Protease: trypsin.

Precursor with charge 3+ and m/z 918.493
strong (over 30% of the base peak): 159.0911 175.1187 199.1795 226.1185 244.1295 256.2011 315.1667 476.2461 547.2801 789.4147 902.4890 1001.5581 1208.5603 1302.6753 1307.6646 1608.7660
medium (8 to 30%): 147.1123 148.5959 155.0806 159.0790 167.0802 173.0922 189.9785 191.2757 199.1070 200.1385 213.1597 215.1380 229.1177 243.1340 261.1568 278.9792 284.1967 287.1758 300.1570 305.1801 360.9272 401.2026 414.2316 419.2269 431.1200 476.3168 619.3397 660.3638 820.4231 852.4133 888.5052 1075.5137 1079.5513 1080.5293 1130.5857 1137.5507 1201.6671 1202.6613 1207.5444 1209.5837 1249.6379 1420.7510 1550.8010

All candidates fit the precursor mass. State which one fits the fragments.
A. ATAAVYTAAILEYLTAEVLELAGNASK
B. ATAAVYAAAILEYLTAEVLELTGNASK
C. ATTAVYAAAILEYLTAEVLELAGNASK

ATAAVYTAAILEYLTAEVLELAGNASK (A). Matches among the b and y ions: 16 for A, 8 for B and 13 for C.

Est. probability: 99%
Annotation: y1 147.11, b2-H2O 155.08, b2 173.09, b3-H2O 226.12, b3 244.13, y3-H2O 287.18, y3 305.18, b4 315.17, internal TAEV 401.20, b5 414.23, y4 419.23, y5 476.25, y6 547.28, y7 660.36, y8 789.41, b9 820.42, y9 902.49, y10 1001.56, y11 1130.59, y13 1302.68